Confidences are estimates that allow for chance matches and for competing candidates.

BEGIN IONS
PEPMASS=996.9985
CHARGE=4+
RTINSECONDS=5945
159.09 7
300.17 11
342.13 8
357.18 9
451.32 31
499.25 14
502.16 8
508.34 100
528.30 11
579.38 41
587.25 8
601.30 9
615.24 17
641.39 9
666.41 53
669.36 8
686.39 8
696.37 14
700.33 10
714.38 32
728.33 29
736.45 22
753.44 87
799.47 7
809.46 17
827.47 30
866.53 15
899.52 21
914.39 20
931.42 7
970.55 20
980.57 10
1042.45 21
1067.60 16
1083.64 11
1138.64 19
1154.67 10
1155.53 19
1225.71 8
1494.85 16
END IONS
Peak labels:
y1: 451.32
y2: 508.34
y3: 579.38
y4: 666.41
y5: 753.44
y6: 866.53
y7: 980.57
y8: 1067.60
y9: 1138.64
b2: 300.17
b5: 601.30
b6: 714.38
b7: 827.47
b6-H2O: 696.37
b7-H2O: 809.46
a6: 686.39
a7: 799.47
internal PED: 342.13
internal PEDC(cam): 502.16
internal PEDC(cam)L: 615.24
internal PEDC(cam)LL: 728.33
imm. W: 159.09
Best hit: LWAETLLPEDC(cam)LLGEQIC(cam)ETTTSSVASNLSSAGK(tmtpro) (confidence 90%)
Calculated monoisotopic mass: 3983.9669 Da | Error: -0.5 ppm | Intensity explained: 70% | Cleavages seen: 13 of 33 | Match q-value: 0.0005 | Observed mass: 3983.965 Da

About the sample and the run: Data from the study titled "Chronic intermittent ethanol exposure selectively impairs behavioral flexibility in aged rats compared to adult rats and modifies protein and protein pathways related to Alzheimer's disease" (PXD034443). Organism: Rattus norvegicus. The sample: material: hippocampus; time: young adult (8 weeks old at start); tmt mix: ethanol gavage and water gavage rats; fraction: 20. enzyme=trypsin. The experiment used Q Exactive HF as its mass spectrometer.